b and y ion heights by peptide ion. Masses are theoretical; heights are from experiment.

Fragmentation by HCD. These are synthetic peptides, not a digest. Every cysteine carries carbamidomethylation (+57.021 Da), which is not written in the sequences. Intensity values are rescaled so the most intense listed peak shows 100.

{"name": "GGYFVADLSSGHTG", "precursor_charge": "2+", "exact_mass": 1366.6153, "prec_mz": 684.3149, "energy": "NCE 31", "data": [[278.114,81,"b3"],[314.146,18,"y3"],[371.167,15,"y4"],[425.182,35,"b4"],[458.199,18,"y5"],[524.250,8,"b5"],[545.231,26,"y6"],[658.315,25,"y7"],[773.342,35,"y8"],[844.380,100,"y9"],[943.448,50,"y10"],[1090.516,17,"y11"]]}

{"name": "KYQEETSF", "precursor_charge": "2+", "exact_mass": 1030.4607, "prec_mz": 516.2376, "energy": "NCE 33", "data": [[166.086,100,"y1"],[253.118,41,"y2"],[275.137,2,"b4²⁺"],[292.166,4,"b2"],[354.166,2,"y3"],[390.182,2,"b6²⁺"],[420.224,8,"b3"],[549.267,9,"b4"],[678.309,11,"b5"],[779.357,10,"b6"],[866.389,12,"b7"]]}

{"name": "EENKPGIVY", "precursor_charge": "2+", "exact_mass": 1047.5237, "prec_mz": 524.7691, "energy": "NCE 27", "data": [[182.081,100,"y1"],[259.092,9,"b2"],[281.150,46,"y2"],[373.135,1,"b3"],[384.698,3,"b7²⁺"],[434.232,4,"b8²⁺"],[501.230,1,"b4"],[548.308,25,"y5"],[655.305,2,"b6"],[676.403,6,"y6"],[768.389,28,"b7"],[790.446,22,"y7"],[867.457,19,"b8"],[919.488,2,"y8"]]}

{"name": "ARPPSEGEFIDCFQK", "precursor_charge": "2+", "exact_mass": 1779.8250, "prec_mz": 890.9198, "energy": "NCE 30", "data": [[147.113,21,"y1"],[228.146,43,"b2"],[275.171,24,"y2"],[422.240,15,"y3"],[542.775,5,"b10²⁺"],[582.270,55,"y4"],[600.288,8,"b11²⁺"],[638.326,17,"b6"],[680.298,16,"y11²⁺"],[697.297,22,"y5"],[753.838,8,"b13²⁺"],[777.351,40,"y13²⁺"],[817.867,6,"b14²⁺"],[824.390,20,"b8"],[957.450,6,"y7"],[971.458,25,"b9"],[1084.542,38,"b10"],[1143.514,8,"y9"],[1199.569,100,"b11"],[1359.600,23,"b12"],[1506.668,30,"b13"],[1553.694,32,"y13"],[1634.727,18,"b14"]]}

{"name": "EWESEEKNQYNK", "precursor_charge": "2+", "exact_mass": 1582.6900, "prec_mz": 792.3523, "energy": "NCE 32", "data": [[147.113,39,"y1"],[261.156,77,"y2"],[316.129,61,"b2"],[424.219,30,"y3"],[445.172,18,"b3"],[462.233,4,"y7²⁺"],[532.204,5,"b4"],[552.278,18,"y4"],[570.270,42,"y9²⁺"],[634.791,40,"y10²⁺"],[661.246,5,"b5"],[666.321,51,"y5"],[727.831,25,"y11²⁺"],[790.289,4,"b6"],[794.416,46,"y6"],[923.458,56,"y7"],[1032.427,7,"b8"],[1052.501,30,"y8"],[1139.533,100,"y9"],[1160.485,14,"b9"],[1268.575,70,"y10"],[1323.549,9,"b10"],[1437.592,5,"b11"]]}

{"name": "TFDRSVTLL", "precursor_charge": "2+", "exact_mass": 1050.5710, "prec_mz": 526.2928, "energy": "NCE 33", "data": [[132.102,42,"y1"],[245.186,25,"y2"],[249.123,6,"b2"],[353.680,1,"b6²⁺"],[404.203,5,"b7²⁺"],[460.745,2,"b8²⁺"],[520.251,5,"b4"],[607.283,10,"b5"],[706.352,32,"b6"],[803.462,29,"y7"],[807.400,100,"b7"],[920.484,46,"b8"],[950.531,5,"y8"]]}

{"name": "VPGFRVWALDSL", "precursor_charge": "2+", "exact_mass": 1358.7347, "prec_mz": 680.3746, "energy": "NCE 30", "data": [[132.102,43,"y1"],[197.128,19,"b2"],[219.134,100,"y2"],[334.161,20,"y3"],[447.245,12,"y4"],[457.256,22,"b8²⁺"],[513.798,11,"b9²⁺"],[557.319,23,"b5"],[571.311,62,"b10²⁺"],[614.827,25,"b11²⁺"],[630.840,80,"y11²⁺"],[656.388,13,"b6"],[842.467,31,"b7"],[913.504,62,"b8"],[1026.588,60,"b9"],[1141.615,62,"b10"],[1163.621,49,"y10"],[1228.647,15,"b11"],[1260.674,30,"y11"]]}